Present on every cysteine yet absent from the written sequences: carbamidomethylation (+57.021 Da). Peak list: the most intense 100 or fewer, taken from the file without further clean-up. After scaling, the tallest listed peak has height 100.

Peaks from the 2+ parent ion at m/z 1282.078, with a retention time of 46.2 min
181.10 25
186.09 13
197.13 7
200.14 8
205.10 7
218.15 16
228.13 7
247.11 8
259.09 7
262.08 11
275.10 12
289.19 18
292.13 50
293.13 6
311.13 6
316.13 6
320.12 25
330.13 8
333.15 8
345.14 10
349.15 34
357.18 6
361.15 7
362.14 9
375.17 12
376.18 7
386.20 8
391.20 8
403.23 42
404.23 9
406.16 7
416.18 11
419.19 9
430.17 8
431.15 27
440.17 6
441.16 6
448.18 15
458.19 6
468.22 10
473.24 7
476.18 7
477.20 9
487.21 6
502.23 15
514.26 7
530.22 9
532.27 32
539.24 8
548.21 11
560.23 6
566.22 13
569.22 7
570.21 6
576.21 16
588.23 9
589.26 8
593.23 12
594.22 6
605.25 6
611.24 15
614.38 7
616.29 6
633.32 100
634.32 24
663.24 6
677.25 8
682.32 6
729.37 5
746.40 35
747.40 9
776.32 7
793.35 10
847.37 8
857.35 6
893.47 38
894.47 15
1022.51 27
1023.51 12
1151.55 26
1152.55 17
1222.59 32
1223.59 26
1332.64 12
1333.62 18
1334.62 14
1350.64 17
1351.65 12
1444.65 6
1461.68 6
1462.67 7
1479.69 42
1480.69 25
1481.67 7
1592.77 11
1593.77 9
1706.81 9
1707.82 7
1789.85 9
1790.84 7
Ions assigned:
mz,ion
633.32,y_6+
292.13,b_2+
1479.69,y_13+
403.23,y_4+
893.47,y_8+
746.40,y_7+
349.15,b_3+
532.27,y_5+
1222.59,y_11+
1022.51,y_9+
1151.55,y_10+
1223.59,y_11+ 13C
320.12,int(GFD)
1480.69,y_13+ 13C
634.32,y_6+ 13C
1333.62,y_12-NH3+
289.19,y_3+
1350.64,y_12+
1152.55,y_10+ 13C
218.15,y_2+
448.18,int(QGFD)
894.47,y_8+ 13C
611.24,b_5+
1334.62,y_12-NH3+ 13C
186.09,int(QG)
275.10,b_2-NH3+
1023.51,y_9+ 13C
1351.65,y_12+ 13C
593.23,b_5-H2O+
375.17,int(M(ox)NL)
1332.64,y_12-H2O+
262.08,int(M(ox)N)
416.18,int(TENA)
1592.77,y_14+
345.14,int(TEN)
793.35,b_7-CH4SO+
477.20,int(AEEF)
419.19,int(GFDV)
404.23,y_4+ 13C
362.14,int(DVM(ox))
1593.77,y_14+ 13C
1789.85,y_16-CH4SO+
747.40,y_7+ 13C
1706.81,y_15+
386.20,y_4-NH3+
330.13,int(AEE)
333.15,int(QGF)
247.11,int(VM(ox))
200.14,y_2-H2O+
1462.67,y_13-NH3+
1790.84,y_16-CH4SO+ 13C
1707.82,y_15+ 13C
228.13,int(NL)
514.26,y_5-H2O+
361.15,int(VM(ox)N)
406.16,int(EEF)
259.09,int(EE)
476.18,int(DVM(ox)N)
205.10,int(GF)
616.29,y_6-NH3+
293.13,b_2+ 13C
458.19,int(EQAE)
1461.68,y_13-H2O+
594.22,b_5-NH3+
857.35,b_7+
357.18,int(NLE)
729.37,y_7-NH3+
Proposed sequence: YQGFDVM(ox)NLEQAEEFITENAAK (prob. 99%)
Explained intensity: 78%; Bonds covered: 17 of 21; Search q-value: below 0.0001; Source protein: GCN5-related N-acetyltransferase (Fjoh_3204, A5FEZ7); Position in protein: 36-57; Protein's organism: Flavobacterium johnsoniae; Order taken from the database: Y1-Q2, F4-D5, V6-M7, A21-K22

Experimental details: organism=Flavobacterium johnsoniae UW101. The sample: strain: UW101; material: soluble fraction; extract: SDS-PAGE gel bands, trypsin digest. The protease here was trypsin. Data were collected on Orbitrap Fusion Lumos.